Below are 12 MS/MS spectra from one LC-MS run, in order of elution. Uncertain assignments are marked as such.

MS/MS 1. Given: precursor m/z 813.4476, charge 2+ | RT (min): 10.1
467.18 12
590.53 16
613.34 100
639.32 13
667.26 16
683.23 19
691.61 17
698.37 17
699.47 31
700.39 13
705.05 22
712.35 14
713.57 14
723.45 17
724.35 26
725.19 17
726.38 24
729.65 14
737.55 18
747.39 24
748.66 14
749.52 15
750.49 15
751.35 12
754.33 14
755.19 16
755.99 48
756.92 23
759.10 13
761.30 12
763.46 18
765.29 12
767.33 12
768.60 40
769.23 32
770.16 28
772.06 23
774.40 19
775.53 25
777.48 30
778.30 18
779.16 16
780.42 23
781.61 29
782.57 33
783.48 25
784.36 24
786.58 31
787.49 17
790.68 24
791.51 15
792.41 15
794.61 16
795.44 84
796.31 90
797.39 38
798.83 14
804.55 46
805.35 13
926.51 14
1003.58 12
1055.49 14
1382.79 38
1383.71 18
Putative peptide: KVSKQEEASGGPLAPK
Estimated confidence: very high
Not ruled out: none close
Ions assigned: y7 (639.32) | y8 +S (726.38) | y9 +A (797.39) | y10 +E (926.51) | y11 +E (1055.49) | y15^2 (749.52) | b14 (1382.79) | y9-17 (780.42) | parent-18^2 (804.55) | b14 13C (1383.71)

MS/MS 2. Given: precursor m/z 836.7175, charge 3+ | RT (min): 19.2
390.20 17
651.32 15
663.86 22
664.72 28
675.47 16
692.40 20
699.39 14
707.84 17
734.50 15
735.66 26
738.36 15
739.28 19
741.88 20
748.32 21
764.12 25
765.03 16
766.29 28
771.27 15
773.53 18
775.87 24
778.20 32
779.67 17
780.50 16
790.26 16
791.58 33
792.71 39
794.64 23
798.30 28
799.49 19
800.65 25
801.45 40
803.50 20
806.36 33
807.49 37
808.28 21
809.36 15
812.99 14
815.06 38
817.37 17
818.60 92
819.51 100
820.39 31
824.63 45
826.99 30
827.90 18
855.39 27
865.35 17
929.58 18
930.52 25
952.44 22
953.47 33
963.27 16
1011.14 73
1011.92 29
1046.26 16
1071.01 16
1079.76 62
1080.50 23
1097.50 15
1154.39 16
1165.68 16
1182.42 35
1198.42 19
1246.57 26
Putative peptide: AAAHHYGAQC(+57.02)DKTNKEFMLC(+57.02)R
Estimated confidence: very high
Not ruled out: none close
Ions assigned: y6 (855.39) | y8 +NK (1097.50) | y9 +T (1198.42) | y10^2 +K (663.86) | y12^2 +C(+57.02)D (801.45) | y13^2 +Q (865.35) | y15^2 +GA (929.58) | y16^2 +Y (1011.14) | y17^2 +H (1079.76) | b6 (651.32) | b8^2 +GA (390.20) | b11 +QC(+57.02)D (1182.42) | y8-17 (1080.50) | b15-18^2 (818.60)

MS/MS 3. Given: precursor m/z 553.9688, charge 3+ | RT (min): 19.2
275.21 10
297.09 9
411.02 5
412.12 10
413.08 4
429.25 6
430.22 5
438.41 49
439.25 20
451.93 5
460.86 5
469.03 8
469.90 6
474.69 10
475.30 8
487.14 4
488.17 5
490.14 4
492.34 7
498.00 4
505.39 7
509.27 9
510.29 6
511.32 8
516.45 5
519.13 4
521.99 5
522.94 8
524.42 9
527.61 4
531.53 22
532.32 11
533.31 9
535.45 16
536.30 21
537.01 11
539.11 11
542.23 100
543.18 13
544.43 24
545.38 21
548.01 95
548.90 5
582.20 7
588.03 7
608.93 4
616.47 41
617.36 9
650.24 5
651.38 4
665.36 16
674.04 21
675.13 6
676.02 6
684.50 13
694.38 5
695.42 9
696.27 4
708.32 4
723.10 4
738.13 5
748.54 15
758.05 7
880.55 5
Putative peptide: EDLASIQTSKASPGKK
Estimated confidence: very high
Not ruled out: none close
Ions assigned: y2 +KK (275.21) | b14-18^2 (684.50) | b15-18^2 (748.54) | y12^2 or b12^2 (616.47) | parent-18^3 (548.01)

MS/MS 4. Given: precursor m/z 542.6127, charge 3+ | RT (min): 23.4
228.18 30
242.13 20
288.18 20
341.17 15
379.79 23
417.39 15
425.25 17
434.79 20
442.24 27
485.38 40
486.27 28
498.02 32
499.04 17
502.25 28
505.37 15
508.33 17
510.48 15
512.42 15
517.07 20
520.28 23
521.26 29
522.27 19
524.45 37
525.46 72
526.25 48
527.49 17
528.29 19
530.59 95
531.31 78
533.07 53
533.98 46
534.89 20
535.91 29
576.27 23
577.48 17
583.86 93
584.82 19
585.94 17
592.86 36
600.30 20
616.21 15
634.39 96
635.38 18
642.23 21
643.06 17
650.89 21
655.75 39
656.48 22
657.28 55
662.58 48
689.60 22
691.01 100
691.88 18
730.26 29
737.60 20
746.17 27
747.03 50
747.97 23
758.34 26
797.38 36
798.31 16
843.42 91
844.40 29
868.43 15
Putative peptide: LNITPNSGATGNNAGPK
Estimated confidence: very high
Not ruled out: none close
Ions assigned: y6 (600.30) | y7 +G (657.28) | y8 +T (758.34) | y8^2 (379.79) | y13^2 (592.86) | b2 +LN (228.18) | b3 +I (341.17) | b4 +T (442.24) | b8 (797.38) | b9 +A (868.43) | b10^2 +T (485.38) | b4-17 (425.25) | b5-18 (521.26) | b9^2 or y10-18^2 (434.79) | b8 13C (798.31)

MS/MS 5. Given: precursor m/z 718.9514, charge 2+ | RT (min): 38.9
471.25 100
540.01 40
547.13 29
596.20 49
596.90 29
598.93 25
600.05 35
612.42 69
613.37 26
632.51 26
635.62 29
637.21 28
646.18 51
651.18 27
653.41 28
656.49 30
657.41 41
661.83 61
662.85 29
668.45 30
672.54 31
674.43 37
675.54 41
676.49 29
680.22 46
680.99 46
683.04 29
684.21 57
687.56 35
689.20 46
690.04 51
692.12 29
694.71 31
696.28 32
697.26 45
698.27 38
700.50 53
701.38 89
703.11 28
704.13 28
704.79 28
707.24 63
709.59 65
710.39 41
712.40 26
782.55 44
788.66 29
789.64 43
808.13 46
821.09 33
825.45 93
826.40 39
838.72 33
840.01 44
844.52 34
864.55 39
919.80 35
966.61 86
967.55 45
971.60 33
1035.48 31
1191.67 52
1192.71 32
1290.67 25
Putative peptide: RKADGALLPIGVVK
Estimated confidence: very high
Not ruled out: none close
Ions assigned: y6 (612.42) | y8 +LL (838.72) | y10 +GA (966.61) | b4 (471.25) | b7 +GAL (712.40) | b8 +L (825.45) | b12 (1191.67) | b13 +V (1290.67) | y6 13C (613.37) | b8 13C (826.40) | y10 13C (967.55) | b12 13C (1192.71)

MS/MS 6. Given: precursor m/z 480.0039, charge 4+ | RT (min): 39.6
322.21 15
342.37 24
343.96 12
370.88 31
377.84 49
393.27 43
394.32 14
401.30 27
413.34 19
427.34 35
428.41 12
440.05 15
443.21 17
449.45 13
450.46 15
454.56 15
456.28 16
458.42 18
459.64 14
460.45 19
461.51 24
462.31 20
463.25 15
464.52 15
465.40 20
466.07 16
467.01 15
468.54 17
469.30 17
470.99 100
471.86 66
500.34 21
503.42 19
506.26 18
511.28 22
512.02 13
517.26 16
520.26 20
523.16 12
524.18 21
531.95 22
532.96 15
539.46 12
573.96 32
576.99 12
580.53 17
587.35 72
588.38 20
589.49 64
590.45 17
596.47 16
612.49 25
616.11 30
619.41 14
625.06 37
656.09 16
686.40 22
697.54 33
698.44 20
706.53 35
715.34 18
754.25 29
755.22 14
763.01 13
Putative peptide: ARPETNADLRDATLAFR
Estimated confidence: very high
Not ruled out: none close
Ions assigned: y2 +FR (322.21) | y3 +A (393.27) | y4 +L (506.26) | y10^2 (589.49) | y11^2 +A (625.06) | b7^2 (370.88) | b12^2 (656.09) | b13^2 +T (706.53) | b14^2 +L (763.01) | y9^2 or y14^3 (531.95) | y3 13C (394.32)

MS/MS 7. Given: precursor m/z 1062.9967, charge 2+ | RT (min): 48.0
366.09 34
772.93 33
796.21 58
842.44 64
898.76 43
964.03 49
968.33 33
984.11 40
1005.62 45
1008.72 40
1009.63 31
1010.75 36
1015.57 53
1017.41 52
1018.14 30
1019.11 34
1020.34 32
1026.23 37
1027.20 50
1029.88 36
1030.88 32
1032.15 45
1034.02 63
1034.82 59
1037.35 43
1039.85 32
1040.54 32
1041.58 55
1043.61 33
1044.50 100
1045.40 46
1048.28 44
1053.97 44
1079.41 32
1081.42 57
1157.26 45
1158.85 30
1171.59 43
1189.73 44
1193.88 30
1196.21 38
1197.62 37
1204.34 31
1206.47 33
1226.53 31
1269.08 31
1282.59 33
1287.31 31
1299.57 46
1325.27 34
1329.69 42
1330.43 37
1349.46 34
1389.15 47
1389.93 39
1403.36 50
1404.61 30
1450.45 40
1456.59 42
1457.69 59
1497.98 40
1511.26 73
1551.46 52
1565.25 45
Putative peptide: VVHAFDMEDLGDKAVYC(+57.02)R
Estimated confidence: high
Not ruled out: none close
Ions assigned: y6 (796.21) | y8 +GD (968.33) | y9 +L (1081.42) | y11 +ED (1325.27) | y12 +M (1456.59) | y16^2 (964.03) | b13 (1457.69) | parent-18^2 (1053.97)

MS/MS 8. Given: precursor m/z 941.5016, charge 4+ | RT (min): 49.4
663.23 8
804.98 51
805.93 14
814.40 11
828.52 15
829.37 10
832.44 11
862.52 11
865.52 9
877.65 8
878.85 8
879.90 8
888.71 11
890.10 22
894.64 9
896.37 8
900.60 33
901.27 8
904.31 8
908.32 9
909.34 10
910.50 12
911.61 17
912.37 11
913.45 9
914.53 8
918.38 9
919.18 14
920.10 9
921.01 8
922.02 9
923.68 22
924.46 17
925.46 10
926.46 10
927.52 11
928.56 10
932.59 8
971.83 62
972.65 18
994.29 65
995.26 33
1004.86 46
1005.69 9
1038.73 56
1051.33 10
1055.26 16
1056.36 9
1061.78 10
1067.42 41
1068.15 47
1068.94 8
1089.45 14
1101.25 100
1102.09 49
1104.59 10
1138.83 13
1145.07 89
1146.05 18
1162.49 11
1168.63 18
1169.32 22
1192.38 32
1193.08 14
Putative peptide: MTKIPPPVPKKPSVLYLPLTSPVAQMDAC(+57.02)MAEPR
Estimated confidence: low
Not ruled out: none close
Ions assigned: b20^2 (1101.25) | b21^2 +S (1145.07) | b18^2 or y18^2 (994.29)

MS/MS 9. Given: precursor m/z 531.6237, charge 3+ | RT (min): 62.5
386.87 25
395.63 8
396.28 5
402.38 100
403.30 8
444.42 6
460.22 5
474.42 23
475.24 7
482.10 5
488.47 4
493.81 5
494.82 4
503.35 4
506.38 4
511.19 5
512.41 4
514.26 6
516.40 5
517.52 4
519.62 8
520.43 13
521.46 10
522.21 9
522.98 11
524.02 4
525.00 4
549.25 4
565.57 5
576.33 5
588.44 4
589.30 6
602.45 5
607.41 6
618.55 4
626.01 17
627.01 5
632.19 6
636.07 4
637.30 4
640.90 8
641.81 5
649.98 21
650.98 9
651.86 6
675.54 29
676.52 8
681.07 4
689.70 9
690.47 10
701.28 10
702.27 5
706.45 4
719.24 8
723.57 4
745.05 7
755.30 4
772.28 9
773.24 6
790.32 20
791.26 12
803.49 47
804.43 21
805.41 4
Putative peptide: TLQSSDSAPVSFLLK
Estimated confidence: very high
Not ruled out: none close
Ions assigned: y4 (520.43) | y5 +S (607.41) | y6 +V (706.45) | y7 +P (803.49) | y7^2 (402.38) | y12^2 (626.01) | y13^2 +Q (689.70) | b6 (632.19) | b7 +S (719.24) | b8 +A (790.32) | b7-18 (701.28) | b8-18 (772.28) | b8-18^2 (386.87) | b7-18 13C (702.27) | b8-18 13C (773.24) | b8 13C (791.26) | y7 13C (804.43)

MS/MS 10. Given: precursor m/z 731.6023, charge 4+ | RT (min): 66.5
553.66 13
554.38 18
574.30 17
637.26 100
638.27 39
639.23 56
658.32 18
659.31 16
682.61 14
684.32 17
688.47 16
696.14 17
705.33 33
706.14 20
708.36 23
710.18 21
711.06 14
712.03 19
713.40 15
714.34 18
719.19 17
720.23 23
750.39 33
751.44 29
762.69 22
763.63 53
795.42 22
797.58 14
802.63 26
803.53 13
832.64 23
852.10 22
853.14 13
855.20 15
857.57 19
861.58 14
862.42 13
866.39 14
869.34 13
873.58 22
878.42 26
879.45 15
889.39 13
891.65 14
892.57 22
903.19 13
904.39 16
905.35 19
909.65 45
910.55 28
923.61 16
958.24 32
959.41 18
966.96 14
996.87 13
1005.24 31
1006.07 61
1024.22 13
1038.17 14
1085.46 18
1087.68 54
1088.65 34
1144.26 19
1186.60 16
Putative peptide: VIESISPDGHEYIYVDPMQLPYDSR
Estimated confidence: high
Not ruled out: none close
Ions assigned: y5 (637.26) | y6 +L (750.39) | y7 +Q (878.42) | b14^2 (802.63) | b15^2 +V (852.10) | b16^2 +D (909.65) | b17^2 +P (958.24) | b19^2 +MQ (1087.68) | b20^2 +L (1144.26) | b7-18 (708.36) | y5 13C (638.27) | y7 13C (879.45)

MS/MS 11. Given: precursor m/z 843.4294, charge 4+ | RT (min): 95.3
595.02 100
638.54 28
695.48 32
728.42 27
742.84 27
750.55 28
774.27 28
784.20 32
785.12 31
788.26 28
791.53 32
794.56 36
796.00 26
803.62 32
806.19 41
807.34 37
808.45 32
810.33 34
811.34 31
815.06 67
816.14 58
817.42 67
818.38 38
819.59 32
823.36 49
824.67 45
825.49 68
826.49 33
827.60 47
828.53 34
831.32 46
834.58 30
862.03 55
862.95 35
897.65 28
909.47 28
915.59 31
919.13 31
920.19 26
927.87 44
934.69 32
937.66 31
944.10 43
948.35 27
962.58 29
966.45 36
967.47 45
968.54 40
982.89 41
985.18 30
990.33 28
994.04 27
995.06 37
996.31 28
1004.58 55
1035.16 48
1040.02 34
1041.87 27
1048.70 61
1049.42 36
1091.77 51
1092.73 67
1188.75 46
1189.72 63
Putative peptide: SGSISSTELQQALSQMGYNLSPQFTQLLVSR
Estimated confidence: high
Not ruled out: none close
Ions assigned: y10 (1188.75) | y11^2 +S (638.54) | y15^2 (862.03) | y16^2 +M (927.87) | y18^2 +SQ (1035.16) | b12 (1189.72) | b20^2 (1048.70) | b15-18^2 (750.55) | a9 (834.58) | a10 (962.58) | y9 or y19^2 (1091.77)

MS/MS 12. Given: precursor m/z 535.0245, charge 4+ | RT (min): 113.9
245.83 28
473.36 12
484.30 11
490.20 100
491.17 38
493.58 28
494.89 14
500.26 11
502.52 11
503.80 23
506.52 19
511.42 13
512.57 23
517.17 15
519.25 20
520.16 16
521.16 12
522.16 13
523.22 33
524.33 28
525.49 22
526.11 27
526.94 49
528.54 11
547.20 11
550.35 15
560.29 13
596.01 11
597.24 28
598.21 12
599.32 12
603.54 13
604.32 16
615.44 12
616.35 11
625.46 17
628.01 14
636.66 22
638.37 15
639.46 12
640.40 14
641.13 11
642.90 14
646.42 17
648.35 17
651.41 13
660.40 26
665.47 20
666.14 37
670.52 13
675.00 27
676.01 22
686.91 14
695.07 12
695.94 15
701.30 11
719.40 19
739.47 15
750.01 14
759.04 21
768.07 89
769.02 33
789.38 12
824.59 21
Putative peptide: SVHITFSSFENVEGLPAFR
Estimated confidence: high
Not ruled out: none close
Ions assigned: y4 (490.20) | y5 +L (603.54) | y6 +G (660.40) | y7 +E (789.38) | b9^2 (503.80) | b11^2 +EN (625.46) | b13^2 +VE (739.47) | b14^2 +G (768.07) | b15^2 +L (824.59) | y4 13C (491.17)

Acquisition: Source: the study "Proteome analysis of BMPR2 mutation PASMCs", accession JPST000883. Sample organism: Mus musculus. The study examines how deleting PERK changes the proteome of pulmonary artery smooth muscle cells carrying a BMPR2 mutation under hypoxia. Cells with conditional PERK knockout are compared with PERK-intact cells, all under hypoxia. The proteins had been digested by trypsin. Data were collected on Orbitrap Fusion ETD. Expect fragment mass errors of up to 0.5 m/z.